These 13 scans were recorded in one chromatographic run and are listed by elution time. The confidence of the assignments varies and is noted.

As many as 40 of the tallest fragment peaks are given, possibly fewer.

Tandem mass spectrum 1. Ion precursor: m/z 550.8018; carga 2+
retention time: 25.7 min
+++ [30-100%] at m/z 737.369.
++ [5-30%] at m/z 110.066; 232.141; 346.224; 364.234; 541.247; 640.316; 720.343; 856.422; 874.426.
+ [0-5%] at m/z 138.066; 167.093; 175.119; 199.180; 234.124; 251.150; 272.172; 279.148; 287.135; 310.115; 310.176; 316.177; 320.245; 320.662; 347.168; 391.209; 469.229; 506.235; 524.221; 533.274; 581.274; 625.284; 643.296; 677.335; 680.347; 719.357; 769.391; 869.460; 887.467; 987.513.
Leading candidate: ILHPVH[+57.0215]DGR (75%)
Annotated peaks: 175.119 -> y1 | 232.141 -> y2 | 347.168 -> y3 | 541.247 -> y4 | 640.316 -> y5 | 320.662 -> y5^2 | 737.369 -> y6 | 874.426 -> y7 | 987.513 -> y8 | 364.234 -> b3 | 869.460 -> b7 | 524.221 -> y4-NH3 | 719.357 -> y6-H2O | 720.343 -> y6-NH3 | 856.422 -> y7-H2O | 346.224 -> b3-H2O | 199.180 -> a2 | 251.150 -> LH internal | 310.115 -> H[+57.0215]D internal | 391.209 -> PVH[+57.0215] internal | 506.235 -> PVH[+57.0215]D internal

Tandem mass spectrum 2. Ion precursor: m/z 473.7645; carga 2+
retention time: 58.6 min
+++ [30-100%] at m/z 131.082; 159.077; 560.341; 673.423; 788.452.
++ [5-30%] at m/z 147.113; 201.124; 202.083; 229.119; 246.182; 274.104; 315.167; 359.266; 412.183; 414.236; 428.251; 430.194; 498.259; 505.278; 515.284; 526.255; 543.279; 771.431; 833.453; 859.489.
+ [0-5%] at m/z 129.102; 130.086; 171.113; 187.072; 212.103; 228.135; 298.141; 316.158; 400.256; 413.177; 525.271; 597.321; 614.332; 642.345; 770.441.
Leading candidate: SADLSNLVK (99%)
Intensity explained: 80%
Annotated peaks: 147.113 -> y1 | 246.182 -> y2 | 359.266 -> y3 | 560.341 -> y5 | 673.423 -> y6 | 788.452 -> y7 | 859.489 -> y8 | 159.077 -> b2 | 274.104 -> b3 | 129.102 -> y1-H2O | 130.086 -> y1-NH3 | 770.441 -> y7-H2O | 771.431 -> y7-NH3 | 131.082 -> a2 | 187.072 -> AD internal | 201.124 -> LS internal | 202.083 -> SN internal | 228.135 -> NL internal | 229.119 -> DL internal | 315.167 -> LSN internal | 414.236 -> SNLV internal | 428.251 -> LSNL internal | 430.194 -> DLSN internal

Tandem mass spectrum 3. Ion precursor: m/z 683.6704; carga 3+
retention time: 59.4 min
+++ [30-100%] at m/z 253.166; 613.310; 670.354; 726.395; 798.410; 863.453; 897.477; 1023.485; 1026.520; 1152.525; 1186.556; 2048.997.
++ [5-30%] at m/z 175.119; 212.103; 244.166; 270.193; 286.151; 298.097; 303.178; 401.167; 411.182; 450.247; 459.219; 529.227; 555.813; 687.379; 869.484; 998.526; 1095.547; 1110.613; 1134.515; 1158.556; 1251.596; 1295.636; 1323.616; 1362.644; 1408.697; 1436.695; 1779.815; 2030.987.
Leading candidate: IRPSTN[+0.9840]QVEC[+57.0215]HLYFQR (95%)
Intensity explained: 89%
Annotated peaks: 175.119 -> y1 | 303.178 -> y2 | 450.247 -> y3 | 613.310 -> y4 | 726.395 -> y5 | 863.453 -> y6 | 1023.485 -> y7 | 1152.525 -> y8 | 1251.596 -> y9 | 1779.815 -> y14 | 270.193 -> b2 | 670.354 -> b6 | 798.410 -> b7 | 897.477 -> b8 | 1026.520 -> b9 | 1186.556 -> b10 | 1323.616 -> b11 | 1436.695 -> b12 | 286.151 -> y2-NH3 | 1134.515 -> y8-H2O | 253.166 -> b2-NH3 | 869.484 -> a8 | 998.526 -> a9 | 1158.556 -> a10 | 1408.697 -> a12 | 2048.997 -> parent | 298.097 -> C[+57.0215]H internal | 401.167 -> PSTN[+0.9840] internal | 411.182 -> C[+57.0215]HL internal | 529.227 -> PSTN[+0.9840]Q internal

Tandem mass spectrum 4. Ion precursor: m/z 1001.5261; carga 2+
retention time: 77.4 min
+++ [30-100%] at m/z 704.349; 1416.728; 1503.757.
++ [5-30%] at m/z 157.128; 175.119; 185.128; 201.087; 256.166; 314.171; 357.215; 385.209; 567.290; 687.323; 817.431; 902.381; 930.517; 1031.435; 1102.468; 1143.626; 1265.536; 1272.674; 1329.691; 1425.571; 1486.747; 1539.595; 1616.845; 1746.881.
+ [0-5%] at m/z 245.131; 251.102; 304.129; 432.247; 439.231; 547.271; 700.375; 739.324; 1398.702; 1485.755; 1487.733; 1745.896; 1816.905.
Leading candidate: ALAEISSGENVLLHQYTR with an M+1 precursor (99%)
Intensity explained: 84%
Annotated peaks: 175.119 -> y1 | 439.231 -> y3 | 567.290 -> y4 | 704.349 -> y5 | 817.431 -> y6 | 930.517 -> y7 | 1143.626 -> y9 | 1272.674 -> y10 | 1329.691 -> y11 | 1416.728 -> y12 | 1503.757 -> y13 | 1616.845 -> y14 | 1745.896 -> y15 | 1816.905 -> y16 | 185.128 -> b2 | 256.166 -> b3 | 385.209 -> b4 | 687.323 -> y5-NH3 | 1398.702 -> y12-H2O | 1485.755 -> y13-H2O | 1486.747 -> y13-NH3 | 357.215 -> a4 | 201.087 -> AE internal | 314.171 -> LAE internal

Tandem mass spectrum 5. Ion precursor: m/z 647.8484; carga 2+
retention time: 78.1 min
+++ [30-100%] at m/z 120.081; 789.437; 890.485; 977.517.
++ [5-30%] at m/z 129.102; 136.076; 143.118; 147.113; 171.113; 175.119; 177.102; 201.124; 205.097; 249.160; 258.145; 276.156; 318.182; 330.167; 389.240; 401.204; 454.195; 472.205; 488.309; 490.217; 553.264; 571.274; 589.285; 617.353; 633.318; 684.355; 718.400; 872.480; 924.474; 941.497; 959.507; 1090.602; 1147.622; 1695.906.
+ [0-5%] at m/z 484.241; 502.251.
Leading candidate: FGISTATEVLEK (75%)
Annotated peaks: 147.113 -> y1 | 276.156 -> y2 | 389.240 -> y3 | 488.309 -> y4 | 617.353 -> y5 | 718.400 -> y6 | 789.437 -> y7 | 890.485 -> y8 | 977.517 -> y9 | 1090.602 -> y10 | 1147.622 -> y11 | 205.097 -> b2 | 318.182 -> b3 | 129.102 -> y1-H2O | 258.145 -> y2-H2O | 872.480 -> y8-H2O | 959.507 -> y9-H2O | 177.102 -> a2 | 143.118 -> GI-CO internal | 171.113 -> GI internal | 201.124 -> IS internal | 330.167 -> TEV internal | 401.204 -> ATEV internal | 120.081 -> F immonium

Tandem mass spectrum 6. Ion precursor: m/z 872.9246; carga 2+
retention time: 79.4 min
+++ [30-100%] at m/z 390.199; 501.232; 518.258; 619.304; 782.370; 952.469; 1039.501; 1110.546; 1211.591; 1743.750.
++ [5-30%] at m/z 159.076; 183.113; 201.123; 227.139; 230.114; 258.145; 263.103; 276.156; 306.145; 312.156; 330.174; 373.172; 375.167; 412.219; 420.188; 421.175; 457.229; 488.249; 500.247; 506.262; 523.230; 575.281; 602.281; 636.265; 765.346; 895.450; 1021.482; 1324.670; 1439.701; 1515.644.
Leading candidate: TGFN[+0.9840]LTASGIYTQNEK (99%)
Intensity explained: 74%
Annotated peaks: 276.156 -> y2 | 390.199 -> y3 | 518.258 -> y4 | 619.304 -> y5 | 782.370 -> y6 | 895.450 -> y7 | 952.469 -> y8 | 1039.501 -> y9 | 1110.546 -> y10 | 1211.591 -> y11 | 1324.670 -> y12 | 1439.701 -> y13 | 159.076 -> b2 | 306.145 -> b3 | 421.175 -> b4 | 258.145 -> y2-H2O | 373.172 -> y3-NH3 | 500.247 -> y4-H2O | 501.232 -> y4-NH3 | 602.281 -> y5-NH3 | 765.346 -> y6-NH3 | 230.114 -> TQ internal | 263.103 -> FN[+0.9840] internal | 506.262 -> IYTQ internal

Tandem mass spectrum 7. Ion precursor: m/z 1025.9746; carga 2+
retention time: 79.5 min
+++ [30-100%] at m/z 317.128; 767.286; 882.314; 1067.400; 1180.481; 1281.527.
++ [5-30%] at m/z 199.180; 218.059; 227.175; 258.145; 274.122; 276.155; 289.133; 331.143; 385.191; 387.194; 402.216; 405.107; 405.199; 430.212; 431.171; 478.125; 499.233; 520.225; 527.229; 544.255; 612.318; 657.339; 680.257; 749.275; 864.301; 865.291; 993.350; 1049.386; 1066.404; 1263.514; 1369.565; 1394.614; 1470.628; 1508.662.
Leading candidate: ILC[+57.0215]GVNITLGQN[+0.9840]SC[+57.0215]DEEK (99%)
Intensity explained: 83%
Annotated peaks: 276.155 -> y2 | 405.199 -> y3 | 520.225 -> y4 | 680.257 -> y5 | 767.286 -> y6 | 882.314 -> y7 | 1067.400 -> y9 | 1180.481 -> y10 | 1281.527 -> y11 | 1394.614 -> y12 | 1508.662 -> y13 | 227.175 -> b2 | 657.339 -> b6 | 258.145 -> y2-H2O | 749.275 -> y6-H2O | 864.301 -> y7-H2O | 865.291 -> y7-NH3 | 993.350 -> y8-NH3 | 1049.386 -> y9-H2O | 1263.514 -> y11-H2O | 199.180 -> a2 | 218.059 -> C[+57.0215]G internal | 274.122 -> LC[+57.0215] internal | 317.128 -> C[+57.0215]GV internal | 331.143 -> LC[+57.0215]G internal | 405.107 -> C[+57.0215]DE internal | 430.212 -> LC[+57.0215]GV internal | 431.171 -> C[+57.0215]GVN internal | 478.125 -> N[+0.9840]SC[+57.0215]D internal

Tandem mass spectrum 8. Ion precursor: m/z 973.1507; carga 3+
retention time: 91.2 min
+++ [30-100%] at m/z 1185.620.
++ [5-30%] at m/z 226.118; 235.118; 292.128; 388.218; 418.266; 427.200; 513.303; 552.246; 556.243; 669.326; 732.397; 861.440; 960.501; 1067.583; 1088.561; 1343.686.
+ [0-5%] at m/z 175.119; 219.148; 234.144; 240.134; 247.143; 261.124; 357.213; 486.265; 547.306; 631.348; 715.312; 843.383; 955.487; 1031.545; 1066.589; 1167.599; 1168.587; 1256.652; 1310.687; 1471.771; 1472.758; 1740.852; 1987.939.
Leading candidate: LVGSFVEPYYQYQSAPGAVETNSAALR (40%)
Annotated peaks: 175.119 -> y1 | 631.348 -> y6 | 861.440 -> y8 | 960.501 -> y9 | 1031.545 -> y10 | 1088.561 -> y11 | 1185.620 -> y12 | 1256.652 -> y13 | 1343.686 -> y14 | 357.213 -> b4 | 732.397 -> b7 | 1167.599 -> y12-H2O | 1168.587 -> y12-NH3 | 486.265 -> b5-H2O | 219.148 -> FV-CO internal | 226.118 -> APG internal | 247.143 -> FV internal | 261.124 -> PY internal | 292.128 -> YQ internal | 552.246 -> PYYQ internal | 715.312 -> PYYQY internal

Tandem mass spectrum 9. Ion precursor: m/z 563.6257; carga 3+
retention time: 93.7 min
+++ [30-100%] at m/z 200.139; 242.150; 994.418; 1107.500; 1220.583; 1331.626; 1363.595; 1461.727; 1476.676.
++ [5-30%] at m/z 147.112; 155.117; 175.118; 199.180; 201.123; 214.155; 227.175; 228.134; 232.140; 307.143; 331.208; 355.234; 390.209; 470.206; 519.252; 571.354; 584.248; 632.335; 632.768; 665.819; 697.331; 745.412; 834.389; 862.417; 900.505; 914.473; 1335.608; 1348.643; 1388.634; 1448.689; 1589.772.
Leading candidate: [+57.0215]-GIIQLLC[+57.0215]HLNYC[+57.0215]K (65%)
Annotated peaks: 147.112 -> y1 | 307.143 -> y2 | 470.206 -> y3 | 584.248 -> y4 | 697.331 -> y5 | 834.389 -> y6 | 994.418 -> y7 | 1107.500 -> y8 | 1220.583 -> y9 | 1348.643 -> y10 | 1461.727 -> y11 | 228.134 -> b2 | 1331.626 -> y10-NH3 | 200.139 -> a2 | 199.180 -> II-CO internal | 214.155 -> IQ-CO internal | 227.175 -> II internal | 242.150 -> IQ internal | 355.234 -> IIQ internal

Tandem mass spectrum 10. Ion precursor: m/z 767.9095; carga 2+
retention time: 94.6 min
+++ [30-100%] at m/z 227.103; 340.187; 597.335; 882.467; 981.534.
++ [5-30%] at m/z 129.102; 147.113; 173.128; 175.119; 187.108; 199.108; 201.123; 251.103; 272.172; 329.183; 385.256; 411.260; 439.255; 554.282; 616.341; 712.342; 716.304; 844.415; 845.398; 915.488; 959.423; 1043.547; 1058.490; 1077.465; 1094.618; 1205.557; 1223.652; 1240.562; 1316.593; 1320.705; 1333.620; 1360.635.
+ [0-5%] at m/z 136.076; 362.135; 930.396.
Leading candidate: none found

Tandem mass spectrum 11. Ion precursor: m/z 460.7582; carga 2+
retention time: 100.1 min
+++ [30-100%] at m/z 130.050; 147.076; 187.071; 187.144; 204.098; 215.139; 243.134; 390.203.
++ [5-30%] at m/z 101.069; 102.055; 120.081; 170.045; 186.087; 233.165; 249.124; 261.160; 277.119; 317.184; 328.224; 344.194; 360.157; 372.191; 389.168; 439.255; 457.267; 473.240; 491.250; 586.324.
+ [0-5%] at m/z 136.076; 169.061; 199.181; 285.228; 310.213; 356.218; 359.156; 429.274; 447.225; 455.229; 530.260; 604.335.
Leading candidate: TIIEFLGQ (50%); else TLIEFLGQ (50%)
The sequence fits with Ile and with Leu.
Annotated peaks for the leading candidate: 147.076 -> y1 | 204.098 -> y2 | 317.184 -> y3 | 215.139 -> b2 | 328.224 -> b3 | 457.267 -> b4 | 604.335 -> b5 | 130.050 -> y1-NH3 | 186.087 -> y2-H2O | 187.071 -> y2-NH3 | 447.225 -> y4-NH3 | 310.213 -> b3-H2O | 439.255 -> b4-H2O | 586.324 -> b5-H2O | 187.144 -> a2 | 429.274 -> a4 | 233.165 -> FL-CO internal | 243.134 -> IE internal | 249.124 -> EF-CO internal | 261.160 -> FL internal | 277.119 -> EF internal | 356.218 -> IIE internal | 372.191 -> IEF-H2O internal | 390.203 -> IEF internal | 102.055 -> E immonium | 120.081 -> F immonium

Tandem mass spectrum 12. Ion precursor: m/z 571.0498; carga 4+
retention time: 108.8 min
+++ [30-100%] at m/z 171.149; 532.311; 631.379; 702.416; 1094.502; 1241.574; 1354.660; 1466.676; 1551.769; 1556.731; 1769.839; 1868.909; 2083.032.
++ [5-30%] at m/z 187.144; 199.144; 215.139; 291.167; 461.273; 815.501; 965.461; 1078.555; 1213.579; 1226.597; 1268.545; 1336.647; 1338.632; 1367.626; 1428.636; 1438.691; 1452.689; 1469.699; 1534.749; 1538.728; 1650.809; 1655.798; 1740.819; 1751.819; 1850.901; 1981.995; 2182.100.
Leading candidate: VVTLVNVSDEFPQIAVAGLGSK + a calcium ion in place of two protons (+37.947 Da) (site open) (90%)
Annotated peaks: 291.167 -> y3 | 461.273 -> y5 | 532.311 -> y6 | 631.379 -> y7 | 702.416 -> y8 | 815.501 -> y9 | 1354.660 -> y13 | 1469.699 -> y14 | 1556.731 -> y15 | 1655.798 -> y16 | 1769.839 -> y17 | 1868.909 -> y18 | 1981.995 -> y19 | 2083.032 -> y20 | 2182.100 -> y21 | 199.144 -> b2 | 1094.502 -> b10 | 1241.574 -> b11 | 1338.632 -> b12 | 1466.676 -> b13 | 1650.809 -> b15 | 1538.728 -> y15-H2O | 1751.819 -> y17-H2O | 1850.901 -> y18-H2O | 171.149 -> a2 | 1213.579 -> a11 | 1438.691 -> a13 | 187.144 -> TL-CO internal | 215.139 -> TL internal

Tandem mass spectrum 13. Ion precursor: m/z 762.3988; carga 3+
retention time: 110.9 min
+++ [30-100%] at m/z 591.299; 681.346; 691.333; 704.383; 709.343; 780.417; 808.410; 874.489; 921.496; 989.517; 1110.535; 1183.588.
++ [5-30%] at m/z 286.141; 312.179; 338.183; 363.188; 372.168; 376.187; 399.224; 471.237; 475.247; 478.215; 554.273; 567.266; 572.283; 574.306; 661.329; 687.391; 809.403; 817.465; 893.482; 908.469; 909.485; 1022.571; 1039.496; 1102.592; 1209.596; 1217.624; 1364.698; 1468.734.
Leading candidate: FSHVTHVIFDLDGLILDSEK (99%)
Intensity explained: 76%
Annotated peaks: 363.188 -> y3 | 478.215 -> y4 | 591.299 -> y5 | 704.383 -> y6 | 817.465 -> y7 | 874.489 -> y8 | 989.517 -> y9 | 1102.592 -> y10 | 1217.624 -> y11 | 1364.698 -> y12 | 372.168 -> b3 | 471.237 -> b4 | 572.283 -> b5 | 709.343 -> b6 | 808.410 -> b7 | 921.496 -> b8 | 1183.588 -> b10 | 1468.734 -> b13 | 780.417 -> y14-NH3^2 | 554.273 -> b5-H2O | 691.333 -> b6-H2O | 681.346 -> a6 | 286.141 -> LDG internal | 338.183 -> HVT internal | 376.187 -> IFD internal | 399.224 -> LDGL internal

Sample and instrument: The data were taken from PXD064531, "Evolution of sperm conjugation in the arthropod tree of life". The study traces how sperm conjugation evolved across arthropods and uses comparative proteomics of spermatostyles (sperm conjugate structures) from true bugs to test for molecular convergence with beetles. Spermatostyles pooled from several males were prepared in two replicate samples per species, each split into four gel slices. Sample details: organism: Cuerna striata; material: spermatostyles (pooled from several males); extract: SDS-PAGE gel slice, in-gel tryptic digest; fraction: gel slice 3. Cleaved with trypsin. Spectra were acquired on Orbitrap Fusion Lumos.